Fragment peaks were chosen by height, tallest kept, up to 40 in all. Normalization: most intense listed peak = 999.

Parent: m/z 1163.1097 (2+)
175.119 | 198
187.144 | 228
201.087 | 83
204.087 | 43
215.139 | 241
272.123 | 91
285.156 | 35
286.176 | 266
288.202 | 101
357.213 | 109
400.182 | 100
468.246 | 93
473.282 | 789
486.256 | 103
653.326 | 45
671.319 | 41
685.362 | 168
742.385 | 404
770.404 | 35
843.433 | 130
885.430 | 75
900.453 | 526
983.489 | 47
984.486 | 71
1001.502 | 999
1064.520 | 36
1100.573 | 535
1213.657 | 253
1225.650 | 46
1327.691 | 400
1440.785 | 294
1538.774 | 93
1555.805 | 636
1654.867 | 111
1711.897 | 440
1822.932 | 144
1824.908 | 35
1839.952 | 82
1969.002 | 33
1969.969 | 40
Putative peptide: TLAAEQGVDLNLVTGTGPDGQIR 99%
PTMs: none; Molecular formula: C98H165N29O36; Precursor mass error: +3.3 ppm; Precursor neutral mass: 2324.205 Da; Stretches of unproven order: T1-L2, P18-D19, G20-Q21
Assigned peaks: {"y1+ +R": 175.119, "y2+ +I": 288.202, "y4+ +GQ": 473.282, "y6+ +PD": 685.362, "y7+ +G": 742.385, "y8+ +T": 843.433, "y9+ +G": 900.453, "y10+ +T": 1001.502, "y11+ +V": 1100.573, "y12+ +L": 1213.657, "y13+ +N": 1327.691, "y14+ +L": 1440.785, "y15+ +D": 1555.805, "y16+ +V": 1654.867, "y17+ +G": 1711.897, "y18+ +Q": 1839.952, "y19+ +E": 1969.002, "b2+ +TL": 215.139, "b3+ +A": 286.176, "b4+ +A": 357.213, "b5+ +E": 486.256, "b8+ +QGV": 770.404, "b9+ +D": 885.430, "b12+ +LNL": 1225.650, "y10-H2O+": 983.489, "y15-NH3+": 1538.774, "y18-NH3+": 1822.932, "b5-H2O+": 468.246, "b7-H2O+": 653.326, "a2+": 187.144, "int(AE)": 201.087, "int(AAE)": 272.123, "int(QGV)": 285.156, "int(AAEQ)": 400.182}

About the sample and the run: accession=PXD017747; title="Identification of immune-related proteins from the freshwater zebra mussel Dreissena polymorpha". The sample originates from Dreissena polymorpha. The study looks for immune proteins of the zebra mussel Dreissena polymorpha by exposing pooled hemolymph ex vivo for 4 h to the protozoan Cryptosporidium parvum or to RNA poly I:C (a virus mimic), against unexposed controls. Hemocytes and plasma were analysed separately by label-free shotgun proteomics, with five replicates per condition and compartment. Digest: trypsin. Acquired on Q Exactive HF.